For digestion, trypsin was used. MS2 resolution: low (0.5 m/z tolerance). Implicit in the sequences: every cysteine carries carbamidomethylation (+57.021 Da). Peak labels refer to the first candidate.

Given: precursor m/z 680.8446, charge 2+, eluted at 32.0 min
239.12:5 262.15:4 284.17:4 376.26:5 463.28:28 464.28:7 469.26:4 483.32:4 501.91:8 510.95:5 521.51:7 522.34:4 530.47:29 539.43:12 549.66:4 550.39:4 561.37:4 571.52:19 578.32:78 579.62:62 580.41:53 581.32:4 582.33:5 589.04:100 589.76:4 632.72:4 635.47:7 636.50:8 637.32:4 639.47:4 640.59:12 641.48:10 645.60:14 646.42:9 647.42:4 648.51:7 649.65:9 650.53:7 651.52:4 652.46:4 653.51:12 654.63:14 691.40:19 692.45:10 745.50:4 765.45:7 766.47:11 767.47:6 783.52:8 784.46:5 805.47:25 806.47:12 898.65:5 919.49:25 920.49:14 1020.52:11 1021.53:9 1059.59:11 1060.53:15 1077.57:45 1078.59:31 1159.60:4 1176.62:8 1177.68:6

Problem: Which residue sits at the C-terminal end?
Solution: Arginine (R)

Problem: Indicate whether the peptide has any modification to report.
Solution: No.

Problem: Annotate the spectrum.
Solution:
262.15,y2
376.26,y3
463.28,y4
578.32,y5
691.40,y6
805.47,y7
919.49,y8
1020.52,y9
510.95,y9²⁺
1077.57,y10
1176.62,y11
589.04,y11²⁺
645.60,y12²⁺
284.17,b3
783.52,b8
898.65,b9
561.37,y5-NH3
1059.59,y10-H2O
1060.53,y10-NH3
530.47,y10-H2O²⁺
1159.60,y11-NH3
765.45,b8-H2O
766.47,b8-NH3
539.43,y10²⁺ or b6-NH3
464.28,y4 isotope
692.45,y6 isotope
767.47,b8-NH3 isotope
784.46,b8 isotope
806.47,y7 isotope
920.49,y8 isotope
1021.53,y9 isotope
1078.59,y10 isotope
1177.68,y11 isotope

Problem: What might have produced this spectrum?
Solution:
  ALVGTNNIDSNSR - 99%

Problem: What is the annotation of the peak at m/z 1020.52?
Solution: Ion: y9. m/z: 1020.52. Corresponds to the last 9 residues (TNNIDSNSR), charge 1+.

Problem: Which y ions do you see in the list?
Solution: y2, y3, y4, y5, y6, y7, y8, y9, y10, y11 and y12.

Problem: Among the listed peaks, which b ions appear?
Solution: b3, b8 and b9.